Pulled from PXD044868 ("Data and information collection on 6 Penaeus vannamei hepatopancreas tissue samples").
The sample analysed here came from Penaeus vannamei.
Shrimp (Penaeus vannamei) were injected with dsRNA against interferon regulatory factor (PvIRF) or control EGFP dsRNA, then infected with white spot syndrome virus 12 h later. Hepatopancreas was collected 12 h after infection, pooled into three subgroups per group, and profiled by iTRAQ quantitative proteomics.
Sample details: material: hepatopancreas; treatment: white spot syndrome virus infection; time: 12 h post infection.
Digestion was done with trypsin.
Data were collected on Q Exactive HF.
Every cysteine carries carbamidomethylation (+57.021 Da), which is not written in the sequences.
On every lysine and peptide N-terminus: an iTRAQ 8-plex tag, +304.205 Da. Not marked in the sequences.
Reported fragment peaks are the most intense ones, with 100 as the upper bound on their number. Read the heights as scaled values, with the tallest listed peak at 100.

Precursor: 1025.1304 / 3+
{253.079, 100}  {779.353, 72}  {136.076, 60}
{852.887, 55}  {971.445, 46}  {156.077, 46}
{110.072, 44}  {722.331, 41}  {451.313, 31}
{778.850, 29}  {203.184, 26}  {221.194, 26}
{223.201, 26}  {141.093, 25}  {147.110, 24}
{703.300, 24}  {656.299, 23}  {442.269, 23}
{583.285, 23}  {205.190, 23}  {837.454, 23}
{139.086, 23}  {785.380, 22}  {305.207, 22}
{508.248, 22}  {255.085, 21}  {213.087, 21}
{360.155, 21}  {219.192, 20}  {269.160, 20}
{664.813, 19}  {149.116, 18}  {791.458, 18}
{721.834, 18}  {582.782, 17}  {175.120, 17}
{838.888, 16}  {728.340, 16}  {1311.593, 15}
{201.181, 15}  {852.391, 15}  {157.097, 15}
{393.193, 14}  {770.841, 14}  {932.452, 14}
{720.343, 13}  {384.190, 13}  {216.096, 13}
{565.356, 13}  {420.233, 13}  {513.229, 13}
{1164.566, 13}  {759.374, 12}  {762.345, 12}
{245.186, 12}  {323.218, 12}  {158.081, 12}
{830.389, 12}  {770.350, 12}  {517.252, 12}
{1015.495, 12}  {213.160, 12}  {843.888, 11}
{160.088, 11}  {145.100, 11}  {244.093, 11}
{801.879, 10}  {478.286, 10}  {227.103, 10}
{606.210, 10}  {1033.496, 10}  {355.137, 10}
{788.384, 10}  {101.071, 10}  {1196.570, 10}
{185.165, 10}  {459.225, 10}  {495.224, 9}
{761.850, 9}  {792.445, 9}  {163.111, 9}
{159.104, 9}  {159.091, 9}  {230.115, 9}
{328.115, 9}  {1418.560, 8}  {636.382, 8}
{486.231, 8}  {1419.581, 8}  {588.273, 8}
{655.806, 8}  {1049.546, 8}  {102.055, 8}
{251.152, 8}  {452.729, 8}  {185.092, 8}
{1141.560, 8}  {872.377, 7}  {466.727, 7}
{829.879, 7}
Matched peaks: 101.071 Q immonium, 102.055 E immonium, 110.072 H immonium, 136.076 Y immonium, 156.077 y1+, 251.152 y2-H2O+, 269.160 y2+, 360.155 int(PDF), 384.190 y3+, 393.193 b4++, 442.269 b1+, 459.225 int(PDFV), 466.727 b5++, 486.231 y8++, 495.224 y4-H2O+, 508.248 b6-H2O++, 513.229 y4+, 517.252 b6++, 656.299 b8++, 759.374 y6+, 761.850 b10-H2O++, 762.345 b10-NH3++, 770.841 b10++, 785.380 b4+, 932.452 b5+, 971.445 y8+, 1015.495 b6-H2O+, 1033.496 b6+, 1141.560 y10+, 1196.570 b7+, 1311.593 b8+
Candidate: HNNDFTYDQTNYDGLPDFVEDLH, high, 99%
Modified residues: only the fixed ones | Mass error: +0.4 ppm | Explained intensity: 31% | Backbone bonds with an ion: 14 of 22 | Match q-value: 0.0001 | Source protein: Putative lysosomal alpha-glucosidase-like (C7M84_015580, A0A423SQ98) | Residues: 84-106 | Protein's organism: Penaeus vannamei | Peptide ends: one end was not made by the enzyme | Order taken from the database: N2-D4, Q9-T10, N11-D13, G14-L15, P16-D17, F18-V19